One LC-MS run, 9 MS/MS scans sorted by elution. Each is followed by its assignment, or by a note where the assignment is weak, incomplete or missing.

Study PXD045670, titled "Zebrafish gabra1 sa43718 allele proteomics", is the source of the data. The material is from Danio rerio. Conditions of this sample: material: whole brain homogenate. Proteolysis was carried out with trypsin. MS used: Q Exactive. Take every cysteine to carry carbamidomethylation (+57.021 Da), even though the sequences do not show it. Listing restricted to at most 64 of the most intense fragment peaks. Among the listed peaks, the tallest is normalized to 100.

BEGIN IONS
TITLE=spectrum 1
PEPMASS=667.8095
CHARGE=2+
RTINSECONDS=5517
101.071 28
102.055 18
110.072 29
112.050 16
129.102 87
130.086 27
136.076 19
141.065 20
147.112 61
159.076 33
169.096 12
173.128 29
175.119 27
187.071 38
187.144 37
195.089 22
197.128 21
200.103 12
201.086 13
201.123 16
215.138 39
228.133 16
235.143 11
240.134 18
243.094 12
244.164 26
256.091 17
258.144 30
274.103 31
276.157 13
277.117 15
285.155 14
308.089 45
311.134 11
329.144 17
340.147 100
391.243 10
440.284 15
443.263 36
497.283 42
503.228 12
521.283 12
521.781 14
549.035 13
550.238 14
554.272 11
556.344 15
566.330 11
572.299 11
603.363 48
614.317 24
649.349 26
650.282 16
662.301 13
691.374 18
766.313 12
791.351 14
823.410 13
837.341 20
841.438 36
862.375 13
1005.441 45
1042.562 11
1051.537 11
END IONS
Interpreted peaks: 101.071 = imm. Q, 102.055 = a(1), 129.102 = y(1)-H2O, 130.086 = y(1)-NH3, 147.112 = y(1), 215.138 = a(2), 258.144 = y(2)-H2O, 276.157 = y(2), 340.147 = b(3)-H2O, 791.351 = y(7)
Suggested sequence: ELDSVDGQTNEK (favoured, 75%); else TLNPAATDSQCR at M+1 (outside chance, 10%)
More than one peptide fits the precursor and some of the fragments.

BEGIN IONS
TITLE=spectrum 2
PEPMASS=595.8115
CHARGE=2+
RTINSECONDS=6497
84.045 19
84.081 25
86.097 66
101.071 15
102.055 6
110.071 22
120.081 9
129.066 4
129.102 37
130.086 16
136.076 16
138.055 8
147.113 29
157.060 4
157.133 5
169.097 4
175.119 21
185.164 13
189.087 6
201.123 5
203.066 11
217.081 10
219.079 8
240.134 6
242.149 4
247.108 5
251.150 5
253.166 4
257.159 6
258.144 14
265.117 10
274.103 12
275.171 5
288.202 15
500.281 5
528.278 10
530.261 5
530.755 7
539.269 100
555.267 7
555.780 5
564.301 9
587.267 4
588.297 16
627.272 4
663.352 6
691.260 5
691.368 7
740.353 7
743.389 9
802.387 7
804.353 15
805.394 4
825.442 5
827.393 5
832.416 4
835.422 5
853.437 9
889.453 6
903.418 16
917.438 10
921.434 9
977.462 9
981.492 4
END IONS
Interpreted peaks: 84.045 = imm. E-H2O, 86.097 = imm. L/I, 101.071 = imm. Q, 102.055 = a(1), 120.081 = imm. F, 175.119 = y(1), 288.202 = y(2), 804.353 = b(7), 903.418 = b(8)
Suggested sequence: ELFNGDQVLR (uncertain, 50%); else KELEERMQK (outside chance, 25%)
More than one peptide fits the precursor and some of the fragments.

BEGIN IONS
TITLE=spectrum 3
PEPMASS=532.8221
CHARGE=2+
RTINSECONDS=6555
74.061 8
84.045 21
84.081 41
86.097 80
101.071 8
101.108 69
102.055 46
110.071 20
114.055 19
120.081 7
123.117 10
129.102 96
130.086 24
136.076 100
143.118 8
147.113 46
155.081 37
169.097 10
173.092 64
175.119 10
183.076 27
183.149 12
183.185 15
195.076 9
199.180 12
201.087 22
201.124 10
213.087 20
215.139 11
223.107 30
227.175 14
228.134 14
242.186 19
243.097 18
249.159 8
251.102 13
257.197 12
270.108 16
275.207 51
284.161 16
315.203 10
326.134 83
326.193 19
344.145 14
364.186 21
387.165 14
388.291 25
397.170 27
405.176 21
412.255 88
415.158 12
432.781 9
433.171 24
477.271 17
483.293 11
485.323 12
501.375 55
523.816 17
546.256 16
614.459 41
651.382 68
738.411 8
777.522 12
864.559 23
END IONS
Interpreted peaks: 84.045 = imm. E-H2O, 84.081 = imm. K-NH3, 86.097 = imm. L/I, 101.108 = imm. K, 102.055 = a(1), 129.102 = y(1)-H2O, 130.086 = y(1)-NH3, 136.076 = imm. Y, 147.113 = y(1), 173.092 = a(2), 183.076 = b(2)-H2O, 199.180 = internal IL-CO, 201.087 = b(2), 223.107 = internal SY-CO, 227.175 = internal IL, 242.186 = internal IK, 251.102 = internal SY, 257.197 = y(2)-H2O, 270.108 = b(3)-H2O, 275.207 = y(2), 364.186 = internal SYI, 388.291 = y(3), 432.781 = y(7)++, 433.171 = b(4)-H2O, 477.271 = internal SYIL, 501.375 = y(4), 523.816 = precursor-H2O++, 546.256 = b(5)-H2O, 614.459 = y(5), 777.522 = y(6), 864.559 = y(7)
Suggested sequence: EASYILIKK (secure, 99%)

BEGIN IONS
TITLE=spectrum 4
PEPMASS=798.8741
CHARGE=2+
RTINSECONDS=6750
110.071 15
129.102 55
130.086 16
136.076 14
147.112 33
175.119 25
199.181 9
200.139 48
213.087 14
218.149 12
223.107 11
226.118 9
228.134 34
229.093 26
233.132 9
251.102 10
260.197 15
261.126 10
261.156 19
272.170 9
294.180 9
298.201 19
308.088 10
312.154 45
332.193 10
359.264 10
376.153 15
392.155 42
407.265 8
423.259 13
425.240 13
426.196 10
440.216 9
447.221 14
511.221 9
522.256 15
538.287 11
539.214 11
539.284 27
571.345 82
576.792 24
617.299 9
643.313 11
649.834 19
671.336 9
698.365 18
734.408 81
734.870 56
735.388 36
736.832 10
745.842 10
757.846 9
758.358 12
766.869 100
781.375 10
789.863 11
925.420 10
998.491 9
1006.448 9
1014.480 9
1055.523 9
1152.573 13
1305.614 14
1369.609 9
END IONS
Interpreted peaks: 129.102 = y(1)-H2O, 130.086 = y(1)-NH3, 147.112 = y(1), 200.139 = a(2), 218.149 = y(2), 228.134 = b(2), 766.869 = precursor-CH4SO++, 789.863 = precursor-H2O++, 1014.480 = b(9), 1305.614 = y(12)-CH4SO, 1369.609 = y(12)
Suggested sequence: NLGESEIRDAM(ox)M(ox)AK (probable, 90%)

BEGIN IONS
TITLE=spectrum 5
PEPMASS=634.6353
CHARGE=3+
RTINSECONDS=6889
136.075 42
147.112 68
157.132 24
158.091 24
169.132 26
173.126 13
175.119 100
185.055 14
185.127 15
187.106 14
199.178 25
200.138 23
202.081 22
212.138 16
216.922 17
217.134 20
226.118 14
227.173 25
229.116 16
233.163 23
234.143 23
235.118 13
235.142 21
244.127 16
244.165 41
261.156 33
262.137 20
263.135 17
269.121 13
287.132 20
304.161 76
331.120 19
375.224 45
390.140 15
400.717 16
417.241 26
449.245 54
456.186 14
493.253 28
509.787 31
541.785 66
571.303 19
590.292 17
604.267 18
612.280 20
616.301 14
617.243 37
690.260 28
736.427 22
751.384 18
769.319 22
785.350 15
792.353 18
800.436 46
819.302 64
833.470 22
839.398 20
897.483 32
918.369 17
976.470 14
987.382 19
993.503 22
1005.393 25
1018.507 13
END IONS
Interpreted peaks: 147.112 = y(1), 173.126 = y(3)++, 185.055 = b(2)-H2O, 400.717 = y(7)++, 417.241 = y(8)-CH4SO++, 449.245 = y(8)++, 456.186 = internal PPM(ox)N, 690.260 = b(6), 736.427 = y(7)-CH4SO, 800.436 = y(7), 819.302 = b(7), 897.483 = y(8), 918.369 = b(8), 987.382 = b(9)-H2O, 1005.393 = b(9)
Suggested sequence: SDSREDEVSPPM(ox)NPVVK (probable, 90%)

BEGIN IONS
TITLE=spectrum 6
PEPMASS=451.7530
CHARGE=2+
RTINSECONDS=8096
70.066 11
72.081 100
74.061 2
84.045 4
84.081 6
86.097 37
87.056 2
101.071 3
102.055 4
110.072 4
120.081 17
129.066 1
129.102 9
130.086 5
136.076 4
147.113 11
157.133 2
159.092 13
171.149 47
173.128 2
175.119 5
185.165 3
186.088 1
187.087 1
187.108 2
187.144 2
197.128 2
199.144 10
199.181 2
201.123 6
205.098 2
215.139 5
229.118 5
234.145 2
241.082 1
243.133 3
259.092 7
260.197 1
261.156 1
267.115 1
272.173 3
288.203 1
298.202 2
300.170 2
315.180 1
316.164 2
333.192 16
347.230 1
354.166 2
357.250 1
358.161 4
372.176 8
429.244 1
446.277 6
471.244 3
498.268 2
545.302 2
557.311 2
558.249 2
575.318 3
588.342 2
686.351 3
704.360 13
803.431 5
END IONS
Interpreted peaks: 72.081 = imm. V, 84.045 = imm. E-H2O, 84.081 = imm. K-NH3, 86.097 = imm. L/I, 102.055 = imm. E, 129.102 = y(1)-H2O, 130.086 = y(1)-NH3, 147.113 = y(1), 159.092 = imm. W, 171.149 = a(2), 199.144 = b(2), 201.123 = internal VE-CO, 215.139 = internal EL-CO, 229.118 = internal VE, 241.082 = internal EE-H2O, 243.133 = internal EL, 259.092 = internal EE, 272.173 = internal LW-CO, 300.170 = internal LW, 315.180 = y(2)-H2O, 316.164 = y(2)-NH3, 333.192 = y(2), 354.166 = internal EEL-H2O, 358.161 = internal VEE, 372.176 = internal EEL, 429.244 = y(3)-NH3, 446.277 = y(3), 471.244 = internal VEEL, 557.311 = y(4)-H2O, 575.318 = y(4), 686.351 = y(5)-H2O, 704.360 = y(5), 803.431 = y(6)
Suggested sequence: VVEELWK (secure, 99%)

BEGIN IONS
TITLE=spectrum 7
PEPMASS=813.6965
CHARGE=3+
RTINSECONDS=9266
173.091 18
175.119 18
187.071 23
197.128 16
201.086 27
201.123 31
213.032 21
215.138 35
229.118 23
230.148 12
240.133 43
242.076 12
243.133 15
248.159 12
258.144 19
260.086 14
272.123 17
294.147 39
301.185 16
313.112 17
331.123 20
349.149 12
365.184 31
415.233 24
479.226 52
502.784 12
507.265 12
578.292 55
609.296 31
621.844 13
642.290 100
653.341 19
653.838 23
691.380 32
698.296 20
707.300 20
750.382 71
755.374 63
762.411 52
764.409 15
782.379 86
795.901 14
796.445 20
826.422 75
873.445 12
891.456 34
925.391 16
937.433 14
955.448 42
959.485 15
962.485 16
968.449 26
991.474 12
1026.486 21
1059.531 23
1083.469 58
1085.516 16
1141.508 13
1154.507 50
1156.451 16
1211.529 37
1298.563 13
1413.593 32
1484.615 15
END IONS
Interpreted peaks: 173.091 = internal AE-CO, 187.071 = internal DA, 201.086 = internal AE, 201.123 = internal TV, 230.148 = a(3), 240.133 = b(3)-H2O, 242.076 = internal GSD-H2O, 258.144 = b(3), 260.086 = internal GSD, 272.123 = internal AEA, 294.147 = y(2), 301.185 = y(3)-CH4SO, 331.123 = internal DAGS, 349.149 = internal YNA, 365.184 = y(3), 479.226 = y(4), 578.292 = y(5)-CH4SO, 609.296 = b(6), 642.290 = y(5), 691.380 = y(6)-CH4SO, 698.296 = b(14)-H2O++, 707.300 = b(14)++, 755.374 = y(6), 762.411 = y(7)-CH4SO, 891.456 = y(8)-CH4SO, 937.433 = y(8)-H2O, 955.448 = y(8), 962.485 = y(9)-CH4SO, 968.449 = b(9), 1026.486 = y(9), 1083.469 = b(10), 1141.508 = y(10), 1154.507 = b(11), 1211.529 = b(12), 1298.563 = b(13), 1413.593 = b(14), 1484.615 = b(15)
Suggested sequence: GTVVDHPDFDAGSDAEALYNAM(ox)K (secure, 99%)

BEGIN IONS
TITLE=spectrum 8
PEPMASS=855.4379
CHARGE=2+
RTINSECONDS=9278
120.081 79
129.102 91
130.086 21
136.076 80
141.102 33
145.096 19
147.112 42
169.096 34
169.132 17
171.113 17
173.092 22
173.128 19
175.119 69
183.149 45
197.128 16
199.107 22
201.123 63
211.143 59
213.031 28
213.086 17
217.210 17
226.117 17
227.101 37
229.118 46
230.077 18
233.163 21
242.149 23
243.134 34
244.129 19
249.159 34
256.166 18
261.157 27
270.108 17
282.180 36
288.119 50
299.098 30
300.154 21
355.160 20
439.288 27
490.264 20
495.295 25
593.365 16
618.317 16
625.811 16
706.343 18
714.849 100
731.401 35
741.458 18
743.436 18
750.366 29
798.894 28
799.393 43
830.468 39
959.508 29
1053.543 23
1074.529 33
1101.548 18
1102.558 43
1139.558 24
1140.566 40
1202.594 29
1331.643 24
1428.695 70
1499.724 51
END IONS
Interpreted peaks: 175.119 = y(1), 183.149 = a(2), 211.143 = b(2), 282.180 = b(3), 355.160 = internal PEQ, 490.264 = y(4), 618.317 = y(5), 706.343 = y(12)-NH3++, 714.849 = y(12)++, 731.401 = y(6), 750.366 = y(13)++, 798.894 = y(14)++, 799.393 = y(14)++ isotope, 830.468 = y(7), 959.508 = y(8), 1074.529 = y(9), 1202.594 = y(10), 1331.643 = y(11), 1428.695 = y(12), 1499.724 = y(13)
Suggested sequence: IPAPEQDEVLQSIDR (secure, 99%)

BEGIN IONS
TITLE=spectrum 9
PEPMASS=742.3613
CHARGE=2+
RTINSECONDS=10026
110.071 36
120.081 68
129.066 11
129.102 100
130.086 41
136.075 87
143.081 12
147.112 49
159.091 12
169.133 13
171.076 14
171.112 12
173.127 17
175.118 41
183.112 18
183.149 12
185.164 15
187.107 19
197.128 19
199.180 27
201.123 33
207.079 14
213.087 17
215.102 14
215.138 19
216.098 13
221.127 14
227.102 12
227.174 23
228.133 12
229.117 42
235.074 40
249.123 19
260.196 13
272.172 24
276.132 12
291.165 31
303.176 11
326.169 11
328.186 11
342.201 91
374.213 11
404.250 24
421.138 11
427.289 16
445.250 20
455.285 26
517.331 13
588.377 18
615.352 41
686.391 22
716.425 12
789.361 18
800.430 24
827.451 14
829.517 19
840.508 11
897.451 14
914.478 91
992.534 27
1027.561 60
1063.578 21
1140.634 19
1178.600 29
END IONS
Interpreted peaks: 129.102 = y(1)-H2O, 130.086 = y(1)-NH3, 147.112 = y(1), 171.076 = b(2)-CH4SO, 207.079 = a(2), 235.074 = b(2), 291.165 = y(3), 404.250 = y(4), 421.138 = b(4), 517.331 = y(5), 588.377 = y(6), 716.425 = y(7), 829.517 = y(8), 1063.578 = y(10), 1178.600 = y(11)
Suggested sequence: M(ox)SADSM(ox)LQALLGSK (secure, 99%)